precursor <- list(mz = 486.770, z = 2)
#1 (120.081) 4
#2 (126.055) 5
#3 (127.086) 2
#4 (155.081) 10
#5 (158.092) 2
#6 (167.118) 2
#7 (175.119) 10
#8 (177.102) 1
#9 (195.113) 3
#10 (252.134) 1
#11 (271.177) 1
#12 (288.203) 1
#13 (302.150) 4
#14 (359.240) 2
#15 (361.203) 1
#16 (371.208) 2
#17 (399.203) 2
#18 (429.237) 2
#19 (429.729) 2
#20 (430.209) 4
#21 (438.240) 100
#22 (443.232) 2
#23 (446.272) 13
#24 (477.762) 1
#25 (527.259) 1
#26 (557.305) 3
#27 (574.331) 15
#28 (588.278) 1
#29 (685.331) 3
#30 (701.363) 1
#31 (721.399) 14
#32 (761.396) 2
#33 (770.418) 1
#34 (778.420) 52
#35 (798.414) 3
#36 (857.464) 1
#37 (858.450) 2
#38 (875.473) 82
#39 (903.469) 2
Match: PPGFQSALR (secure, 99%)
Chemical formula: C44H69N13O12; Calculated monoisotopic mass: 971.5189 Da; Backbone bonds with an ion: 8 of 8; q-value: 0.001; Protein: Type II and III secretion system protein (Amuc_1098, B2UR39); Location: 429-437; Order taken from the database: none
Fragment ions: 120.081 is imm(F) | 127.086 is internal PG-CO | 155.081 is internal PG | 158.092 is y1-NH3 | 167.118 is a2 | 175.119 is y1 | 177.102 is b2-H2O | 195.113 is b2 | 252.134 is b3 | 271.177 is y2-NH3 | 288.203 is y2 | 302.150 is internal PGF | 359.240 is y3 | 361.203 is y6 2+ | 371.208 is a4 | 399.203 is b4 | 429.237 is y8-H2O 2+ | 429.729 is y8-NH3 2+ | 430.209 is internal PGFQ | 438.240 is y8 2+ | 446.272 is y4 | 477.762 is p-H2O 2+ | 527.259 is b5 | 557.305 is y5-NH3 | 574.331 is y5 | 588.278 is internal PGFQSA | 685.331 is b7 | 721.399 is y6 | 761.396 is y7-NH3 | 770.418 is a8 | 778.420 is y7 | 798.414 is b8 | 857.464 is y8-H2O | 858.450 is y8-NH3 | 875.473 is y8

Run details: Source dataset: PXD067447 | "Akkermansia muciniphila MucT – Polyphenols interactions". The biological source of the sample is Akkermansia muciniphila ATCC BAA-835. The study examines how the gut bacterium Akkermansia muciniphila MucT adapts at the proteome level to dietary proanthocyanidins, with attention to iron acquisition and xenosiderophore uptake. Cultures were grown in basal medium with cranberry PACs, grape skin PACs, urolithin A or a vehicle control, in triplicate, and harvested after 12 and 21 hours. Recorded for this sample: strain: MucT (ATCC BAA-835); material: cells; medium: basal medium; treatment: vehicle control; time: 21 h. Proteolytic enzyme: trypsin. Data were collected with HCD fragmentation on Orbitrap Exploris 480.